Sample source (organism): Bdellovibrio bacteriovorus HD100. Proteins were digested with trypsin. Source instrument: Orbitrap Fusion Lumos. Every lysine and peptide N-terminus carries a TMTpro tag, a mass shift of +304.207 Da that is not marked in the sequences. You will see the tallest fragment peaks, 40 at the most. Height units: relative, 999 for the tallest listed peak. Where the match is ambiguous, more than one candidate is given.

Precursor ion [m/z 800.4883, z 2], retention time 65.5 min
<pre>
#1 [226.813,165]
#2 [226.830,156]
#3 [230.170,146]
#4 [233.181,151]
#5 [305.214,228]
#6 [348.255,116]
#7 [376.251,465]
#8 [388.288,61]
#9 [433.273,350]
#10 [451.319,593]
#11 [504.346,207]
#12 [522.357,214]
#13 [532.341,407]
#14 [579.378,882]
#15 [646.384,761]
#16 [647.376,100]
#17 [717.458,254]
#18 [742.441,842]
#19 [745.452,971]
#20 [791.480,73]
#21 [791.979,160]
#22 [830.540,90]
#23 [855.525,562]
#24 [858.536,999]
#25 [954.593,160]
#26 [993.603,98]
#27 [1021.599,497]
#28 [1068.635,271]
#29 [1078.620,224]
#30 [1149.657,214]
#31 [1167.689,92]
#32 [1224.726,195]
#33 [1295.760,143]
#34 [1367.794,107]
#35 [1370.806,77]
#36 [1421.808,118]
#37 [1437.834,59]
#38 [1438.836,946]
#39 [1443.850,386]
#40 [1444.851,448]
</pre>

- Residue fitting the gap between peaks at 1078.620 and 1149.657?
  The two peaks differ by 71.037; this matches alanine (A), residue mass 71.037.

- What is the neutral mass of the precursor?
  1598.962 Da, found by subtracting 1.00728 from the m/z and multiplying the difference by 2.

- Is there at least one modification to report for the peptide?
  No, nothing to report.

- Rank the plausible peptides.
  AGVNVLYGAK - high

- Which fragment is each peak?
  b6 (858.536), b5 (745.452), y3 (579.378), y4 (742.441), b4 (646.384), y1 (451.319), y5 (855.525), b7 (1021.599), b1 (376.251), b3 (532.341), b2 (433.273), y7 (1068.635), a5 (717.458), cleaved tag (305.214), b8 (1078.620), b9 (1149.657), y2 (522.357), a3 (504.346), y9 (1224.726), y6 (954.593), parent-NH3 2+ (791.979), a1 (348.255), a7 (993.603), a6 (830.540), parent-H2O 2+ (791.480)

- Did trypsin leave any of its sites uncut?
  Missed cleavages: none.

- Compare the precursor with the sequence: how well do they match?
  The deviation from the calculated m/z of 800.4893 is -1.3 ppm.

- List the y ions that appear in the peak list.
  y1, y2, y3, y4, y5, y6, y7 and y9.

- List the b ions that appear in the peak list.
  b1, b2, b3, b4, b5, b6, b7, b8 and b9.